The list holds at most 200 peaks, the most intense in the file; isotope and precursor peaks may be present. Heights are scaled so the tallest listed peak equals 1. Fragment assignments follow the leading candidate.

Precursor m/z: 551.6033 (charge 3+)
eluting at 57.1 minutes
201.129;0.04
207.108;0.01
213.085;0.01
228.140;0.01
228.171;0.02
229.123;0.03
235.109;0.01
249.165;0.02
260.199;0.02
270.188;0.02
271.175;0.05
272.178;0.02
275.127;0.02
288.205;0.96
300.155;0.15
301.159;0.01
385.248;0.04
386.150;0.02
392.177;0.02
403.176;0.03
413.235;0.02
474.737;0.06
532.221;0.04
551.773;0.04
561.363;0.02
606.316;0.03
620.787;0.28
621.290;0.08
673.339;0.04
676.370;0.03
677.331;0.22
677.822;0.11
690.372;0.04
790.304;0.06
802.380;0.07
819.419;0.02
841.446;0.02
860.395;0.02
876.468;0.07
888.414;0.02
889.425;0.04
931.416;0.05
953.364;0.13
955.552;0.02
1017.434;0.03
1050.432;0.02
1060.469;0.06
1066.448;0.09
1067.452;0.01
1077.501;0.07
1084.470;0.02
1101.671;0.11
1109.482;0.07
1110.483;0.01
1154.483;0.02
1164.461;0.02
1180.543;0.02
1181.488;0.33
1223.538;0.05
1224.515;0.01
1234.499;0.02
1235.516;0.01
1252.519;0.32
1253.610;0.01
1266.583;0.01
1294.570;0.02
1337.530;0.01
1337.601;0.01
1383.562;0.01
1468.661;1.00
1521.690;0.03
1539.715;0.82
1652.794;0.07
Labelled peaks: 288.205 y2 +LR | 690.372 y5 +MRD | 819.419 y6 +E | 474.737 y7++ +E | 1077.501 y8 +E | 620.787 y9++ +Y | 677.331 y10++ +L | 1468.661 y11 +D | 1539.715 y12 +A | 300.155 b3 +IAD | 413.235 b4 +L | 271.175 y2-NH3 | 673.339 y5-NH3 | 802.380 y6-NH3 | 931.416 y7-NH3 | 1060.469 y8-NH3 | 1223.538 y9-NH3 | 1521.690 y12-H2O | 385.248 a4 | 1652.794 parent | 403.176 internal-MRD | 532.221 internal-EMRD | 272.178 y2-NH3 iso1 | 301.159 b3 iso1 | 621.290 y9++ iso1
Proposed peptide: IADLYEEEMRDLR
Confidence in the match: 99%
Modified residues: none
Formula: C70H113N19O25S
Explained intensity: 68%
Cleavages seen: 9 of 12
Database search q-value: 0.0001
Observed mass: 1651.788 Da

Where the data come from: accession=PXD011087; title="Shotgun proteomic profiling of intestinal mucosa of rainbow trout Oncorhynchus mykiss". The biological material was derived from Oncorhynchus mykiss. Recorded for this sample: material: posterior intestinal mucosa; treatment: mock exposure (sterile tryptic soya broth); time: 3 days post exposure; extract: FASP tryptic digest. Proteolytic enzyme: trypsin. Tandem mass spectra were obtained on TripleTOF 5600.